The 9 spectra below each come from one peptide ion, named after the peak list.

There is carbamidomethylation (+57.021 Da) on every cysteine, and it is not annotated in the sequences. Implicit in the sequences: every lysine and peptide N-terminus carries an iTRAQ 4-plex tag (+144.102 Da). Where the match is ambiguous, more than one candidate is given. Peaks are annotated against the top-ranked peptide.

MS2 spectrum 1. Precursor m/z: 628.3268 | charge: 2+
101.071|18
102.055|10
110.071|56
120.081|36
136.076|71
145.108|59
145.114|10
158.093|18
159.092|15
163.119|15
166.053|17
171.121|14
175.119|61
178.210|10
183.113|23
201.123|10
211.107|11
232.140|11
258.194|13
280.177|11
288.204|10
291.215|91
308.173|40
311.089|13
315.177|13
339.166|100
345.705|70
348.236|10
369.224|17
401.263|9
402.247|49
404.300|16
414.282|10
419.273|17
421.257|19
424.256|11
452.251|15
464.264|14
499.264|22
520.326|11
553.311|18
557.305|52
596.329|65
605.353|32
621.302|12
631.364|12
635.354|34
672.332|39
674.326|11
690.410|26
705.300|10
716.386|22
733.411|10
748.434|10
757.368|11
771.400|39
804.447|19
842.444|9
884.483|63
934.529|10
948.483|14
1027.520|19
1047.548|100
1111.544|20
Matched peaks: 175.12 = y1; 232.14 = y2; 621.30 = y5; 948.48 = y8; 308.17 = b1; 421.26 = b2; 520.33 = b3; 635.35 = b4; 748.43 = b5; 158.09 = y1-17; 315.18 = y3-64; 557.31 = y5-64; 672.33 = y6-64; 771.40 = y7-64; 884.48 = y8-64; 280.18 = a1; 596.33 = prec-64^2; 102.06 = E immonium; 136.08 = Y immonium; 145.11 = tag ion
Proposed peptide: YLVDLEM(+15.99)GR
Assignment confidence: secure, 99%
Precursor mass error: -0.8 ppm; Measured neutral mass: 1254.639 Da

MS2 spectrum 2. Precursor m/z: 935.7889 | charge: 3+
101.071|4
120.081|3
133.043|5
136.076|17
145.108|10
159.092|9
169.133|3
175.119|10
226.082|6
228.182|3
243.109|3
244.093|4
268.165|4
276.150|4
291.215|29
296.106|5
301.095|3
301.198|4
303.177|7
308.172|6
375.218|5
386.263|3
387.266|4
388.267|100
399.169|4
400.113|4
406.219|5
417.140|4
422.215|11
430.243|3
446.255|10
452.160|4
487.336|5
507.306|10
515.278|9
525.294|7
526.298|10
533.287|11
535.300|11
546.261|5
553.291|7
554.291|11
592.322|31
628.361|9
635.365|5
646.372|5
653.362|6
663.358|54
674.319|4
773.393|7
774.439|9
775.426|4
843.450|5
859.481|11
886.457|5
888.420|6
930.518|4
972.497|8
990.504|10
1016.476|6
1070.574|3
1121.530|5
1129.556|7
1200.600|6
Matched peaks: 175.12 = y1; 303.18 = y2; 546.26 = y4; 674.32 = y5; 773.39 = y6; 888.42 = y7; 1016.48 = y8; 1129.56 = y9; 1200.60 = y10; 276.15 = b1; 375.22 = b2; 446.26 = b3; 533.29 = b4; 646.37 = b5; 990.50 = b8; 515.28 = b4-18; 628.36 = b5-18; 843.45 = b7-18; 972.50 = b8-18; 101.07 = Q immonium; 145.11 = tag ion
Proposed peptide: MVASLQSEMIENQALQDVQNEQR
Assignment confidence: secure, 99%
Precursor mass error: -3.8 ppm; Measured neutral mass: 2804.345 Da

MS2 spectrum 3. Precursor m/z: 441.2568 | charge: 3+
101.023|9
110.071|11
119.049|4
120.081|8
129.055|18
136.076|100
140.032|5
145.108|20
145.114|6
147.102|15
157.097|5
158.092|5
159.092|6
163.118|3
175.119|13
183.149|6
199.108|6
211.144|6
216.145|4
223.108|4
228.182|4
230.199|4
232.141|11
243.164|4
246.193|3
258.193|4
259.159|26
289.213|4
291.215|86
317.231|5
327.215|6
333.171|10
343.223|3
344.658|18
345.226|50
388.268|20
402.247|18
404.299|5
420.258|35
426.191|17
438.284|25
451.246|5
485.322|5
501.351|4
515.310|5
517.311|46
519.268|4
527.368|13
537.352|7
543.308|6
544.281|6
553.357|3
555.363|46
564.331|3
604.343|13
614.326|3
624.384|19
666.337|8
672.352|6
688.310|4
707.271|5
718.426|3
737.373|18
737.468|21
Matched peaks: 291.22 = y1; 420.26 = y2; 517.31 = y3; 259.16 = y3^2; 604.34 = y4; 232.14 = b1; 345.23 = b2; 555.36 = b4; 718.43 = b5; 402.25 = y2-18; 327.22 = b2-18; 537.35 = b4-18; 317.23 = a2; 527.37 = a4; 183.15 = int LP-28; 211.14 = int LP; 136.08 = Y immonium; 145.11 = tag ion
Proposed peptide: SLPIYSPEK
Assignment confidence: secure, 99%
Precursor mass error: -3.6 ppm; Measured neutral mass: 1320.749 Da

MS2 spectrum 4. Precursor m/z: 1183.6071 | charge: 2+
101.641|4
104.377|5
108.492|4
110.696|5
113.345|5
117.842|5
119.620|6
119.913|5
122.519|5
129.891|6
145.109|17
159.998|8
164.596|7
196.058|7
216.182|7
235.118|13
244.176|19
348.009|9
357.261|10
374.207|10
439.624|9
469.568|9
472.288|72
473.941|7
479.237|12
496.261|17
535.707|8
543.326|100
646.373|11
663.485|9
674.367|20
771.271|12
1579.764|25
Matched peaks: 496.26 = y4; 1579.76 = y13; 244.18 = b1; 357.26 = b2; 472.29 = b3; 543.33 = b4; 674.37 = b5; 479.24 = y4-17; 216.18 = a1; 646.37 = a5; 235.12 = int PH; 374.21 = int LPY; 145.11 = tag ion
Proposed peptide: VLDAMLPYLVNYYGNPHSR
Assignment confidence: probable, 90%
Precursor mass error: -0.6 ppm; Measured neutral mass: 2365.200 Da

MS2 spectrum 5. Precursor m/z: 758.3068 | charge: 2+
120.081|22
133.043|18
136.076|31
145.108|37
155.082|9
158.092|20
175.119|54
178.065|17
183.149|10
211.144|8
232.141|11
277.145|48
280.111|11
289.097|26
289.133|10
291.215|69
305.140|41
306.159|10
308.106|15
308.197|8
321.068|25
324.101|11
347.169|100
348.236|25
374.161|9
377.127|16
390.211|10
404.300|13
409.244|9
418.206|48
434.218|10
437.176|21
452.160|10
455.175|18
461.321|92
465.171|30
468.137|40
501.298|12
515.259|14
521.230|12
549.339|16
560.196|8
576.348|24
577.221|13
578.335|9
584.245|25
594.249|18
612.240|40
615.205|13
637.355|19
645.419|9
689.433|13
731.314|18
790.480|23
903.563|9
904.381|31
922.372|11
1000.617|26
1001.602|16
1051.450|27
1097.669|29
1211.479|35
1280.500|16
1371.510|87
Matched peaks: 175.12 = y1; 306.16 = y2; 434.22 = y3; 594.25 = y4; 904.38 = y6; 1051.45 = y7; 1211.48 = y8; 305.14 = b1; 465.17 = b2; 612.24 = b3; 922.37 = b5; 158.09 = y1-17; 289.13 = y2-17; 577.22 = y4-17; 277.15 = a1; 437.18 = a2; 584.25 = a3; 452.16 = int YCQ; 455.18 = int CFF; 120.08 = F immonium; 133.04 = C(cam) immonium; 136.08 = Y immonium; 145.11 = tag ion
Proposed peptide: CCFFYCQMR
Assignment confidence: secure, 99%
Precursor mass error: -3.9 ppm; Measured neutral mass: 1514.599 Da

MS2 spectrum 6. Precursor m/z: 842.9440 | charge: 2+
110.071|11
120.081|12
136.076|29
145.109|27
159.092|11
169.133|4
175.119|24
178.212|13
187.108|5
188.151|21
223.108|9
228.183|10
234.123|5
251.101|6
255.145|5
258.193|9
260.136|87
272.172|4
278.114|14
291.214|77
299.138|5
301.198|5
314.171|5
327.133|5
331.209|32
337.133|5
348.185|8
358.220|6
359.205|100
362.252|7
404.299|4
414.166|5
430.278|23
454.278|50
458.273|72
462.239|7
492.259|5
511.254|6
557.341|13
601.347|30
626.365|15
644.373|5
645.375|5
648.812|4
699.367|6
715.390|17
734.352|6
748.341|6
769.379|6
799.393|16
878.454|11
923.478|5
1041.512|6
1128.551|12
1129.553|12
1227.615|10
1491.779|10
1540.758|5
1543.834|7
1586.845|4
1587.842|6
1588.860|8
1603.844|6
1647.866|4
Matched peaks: 291.21 = y1; 454.28 = y2; 601.35 = y3; 715.39 = y4; 878.45 = y5; 1041.51 = y6; 1128.55 = y7; 1227.62 = y8; 260.14 = b1; 359.21 = b2; 458.27 = b3; 557.34 = b4; 644.37 = b5; 626.37 = b5-18; 331.21 = a2; 430.28 = a3; 187.11 = int VS; 223.11 = int SY-28; 251.10 = int SY; 278.11 = int YN; 299.14 = int YY-28; 327.13 = int YY; 414.17 = int SYY; 120.08 = F immonium; 136.08 = Y immonium; 145.11 = tag ion; 1129.55 = y7 isotope
Proposed peptide: DVVVSYYNFYK
Assignment confidence: secure, 99%
Precursor mass error: -1.0 ppm; Measured neutral mass: 1683.873 Da

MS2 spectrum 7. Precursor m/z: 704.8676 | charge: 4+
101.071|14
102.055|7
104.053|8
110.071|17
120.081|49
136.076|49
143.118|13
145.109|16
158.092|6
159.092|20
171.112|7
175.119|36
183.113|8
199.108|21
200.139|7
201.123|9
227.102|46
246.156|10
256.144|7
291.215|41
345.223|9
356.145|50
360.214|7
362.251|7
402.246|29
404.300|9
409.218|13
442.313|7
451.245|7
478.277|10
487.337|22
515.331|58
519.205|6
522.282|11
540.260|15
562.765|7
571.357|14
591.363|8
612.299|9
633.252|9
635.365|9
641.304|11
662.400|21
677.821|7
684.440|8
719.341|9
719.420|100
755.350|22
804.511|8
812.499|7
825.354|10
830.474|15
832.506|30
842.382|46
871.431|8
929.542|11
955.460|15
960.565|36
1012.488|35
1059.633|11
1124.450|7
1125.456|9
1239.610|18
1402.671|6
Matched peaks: 175.12 = y1; 246.16 = y2; 409.22 = y3; 540.26 = y4; 641.30 = y5; 755.35 = y6; 842.38 = y7; 955.46 = y8; 1012.49 = y9; 1239.61 = y12; 1402.67 = y13; 345.22 = b2; 402.25 = b3; 515.33 = b4; 662.40 = b5; 719.42 = b6; 832.51 = b7; 960.57 = b8; 1059.63 = b9; 158.09 = y1-17; 825.35 = y7-17; 487.34 = a4; 804.51 = a7; 143.12 = int LG-28; 171.11 = int LG; 183.11 = int LS-18; 199.11 = int PE-28; 201.12 = int LS; 227.10 = int PE; 356.15 = int PEE; 519.21 = int PEEY; 633.25 = int PEEYGG; 101.07 = Q immonium; 102.06 = E immonium; 104.05 = M immonium; 120.08 = F immonium; 136.08 = Y immonium; 145.11 = tag ion
Proposed peptide: SLGLFGIQVPEEYGGLGLSNTMYAR
Assignment confidence: secure, 99%
Precursor mass error: +2.7 ppm; Measured neutral mass: 2815.441 Da

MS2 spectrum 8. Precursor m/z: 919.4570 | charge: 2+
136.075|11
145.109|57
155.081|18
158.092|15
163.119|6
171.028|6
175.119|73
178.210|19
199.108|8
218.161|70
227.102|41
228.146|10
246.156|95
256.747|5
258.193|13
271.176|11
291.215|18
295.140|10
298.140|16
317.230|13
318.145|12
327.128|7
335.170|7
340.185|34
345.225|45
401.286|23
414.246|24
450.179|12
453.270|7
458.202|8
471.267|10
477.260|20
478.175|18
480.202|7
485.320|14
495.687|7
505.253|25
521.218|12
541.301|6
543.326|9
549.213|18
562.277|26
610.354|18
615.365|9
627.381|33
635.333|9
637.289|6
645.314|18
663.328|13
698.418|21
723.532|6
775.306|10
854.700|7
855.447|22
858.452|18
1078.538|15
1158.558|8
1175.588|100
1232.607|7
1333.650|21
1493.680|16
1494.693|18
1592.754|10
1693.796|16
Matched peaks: 175.12 = y1; 401.29 = y3; 627.38 = y5; 698.42 = y6; 858.45 = y7; 1078.54 = y9; 1175.59 = y10; 1333.65 = y12; 1493.68 = y13; 1592.75 = y14; 246.16 = b1; 345.23 = b2; 505.25 = b3; 562.28 = b4; 663.33 = b5; 158.09 = y1-17; 271.18 = y2-17; 610.35 = y5-17; 1158.56 = y10-17; 645.31 = b5-18; 218.16 = a1; 317.23 = a2; 477.26 = a3; 635.33 = a5; 155.08 = int PG; 199.11 = int TP; 227.10 = int PE; 298.14 = int APE; 318.15 = int PGY; 340.19 = int PEI; 453.27 = int PEIL; 478.18 = int PGYC; 549.21 = int PGYCA; 136.08 = Y immonium; 145.11 = tag ion; 1494.69 = y13 isotope
Proposed peptide: TVCGTPGYCAPEILR
Assignment confidence: secure, 99%
Precursor mass error: +0.6 ppm; Measured neutral mass: 1836.899 Da

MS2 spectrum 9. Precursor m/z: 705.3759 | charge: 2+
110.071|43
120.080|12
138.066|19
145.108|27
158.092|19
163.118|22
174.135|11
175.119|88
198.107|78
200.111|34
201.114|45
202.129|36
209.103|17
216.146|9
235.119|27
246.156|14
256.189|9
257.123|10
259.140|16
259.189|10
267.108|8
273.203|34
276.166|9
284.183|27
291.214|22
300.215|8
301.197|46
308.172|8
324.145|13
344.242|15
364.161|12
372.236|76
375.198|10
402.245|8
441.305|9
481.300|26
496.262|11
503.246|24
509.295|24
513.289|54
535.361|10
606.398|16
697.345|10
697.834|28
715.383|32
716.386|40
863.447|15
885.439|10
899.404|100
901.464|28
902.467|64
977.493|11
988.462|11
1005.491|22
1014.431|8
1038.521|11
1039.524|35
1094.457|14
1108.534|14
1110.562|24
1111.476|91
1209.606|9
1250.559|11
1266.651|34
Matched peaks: 175.12 = y1; 402.25 = y3; 715.38 = y6; 901.46 = y7; 1038.52 = y8; 202.13 = b1; 301.20 = b2; 372.24 = b3; 509.30 = b4; 158.09 = y1-17; 174.14 = a1; 273.20 = a2; 344.24 = a3; 481.30 = a4; 308.17 = int VAH; 110.07 = H immonium; 145.11 = tag ion
Proposed peptide: GVAHWGQQQVR
Assignment confidence: secure, 99%
Precursor mass error: -5.2 ppm; Measured neutral mass: 1408.737 Da

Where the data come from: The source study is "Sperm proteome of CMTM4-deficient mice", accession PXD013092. Species sampled: Mus musculus. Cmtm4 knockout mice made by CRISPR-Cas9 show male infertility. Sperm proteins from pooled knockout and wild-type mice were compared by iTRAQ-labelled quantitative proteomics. Sample conditions: material: sperm; itraq mix: Cmtm4 knockout and wild type. The peptides come from proteins digested with trypsin. Spectra were acquired on Q Exactive.